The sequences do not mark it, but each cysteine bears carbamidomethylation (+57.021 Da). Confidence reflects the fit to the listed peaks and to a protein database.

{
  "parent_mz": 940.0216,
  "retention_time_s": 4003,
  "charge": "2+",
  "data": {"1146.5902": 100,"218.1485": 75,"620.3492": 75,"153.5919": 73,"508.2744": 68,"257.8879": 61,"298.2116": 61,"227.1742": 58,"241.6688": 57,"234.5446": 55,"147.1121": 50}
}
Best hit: LLAANHLTPAIFEAAQAK (probable, 90%)
Modified residues: none; Precursor mass error: -4.1 ppm; Explained intensity: 44%; Observed mass: 1878.029 Da
Peak assignments:
147.1121	y1
218.1485	y2
227.1742	b2
298.2116	b3
620.3492	b6

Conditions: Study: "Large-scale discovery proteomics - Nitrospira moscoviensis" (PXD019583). Species of origin: Nitrospira moscoviensis. Sample conditions: run type: fraction series; strain: M-1; genome: NZ_CP011801.1; material: cells; medium: NOB mineral salts medium with nitrite; setting: membrane bioreactor, steady state; extract: soluble protein fraction, high pH reversed-phase fractionated; fraction: high pH fraction 7. The proteins had been digested by trypsin. Acquired on Q Exactive.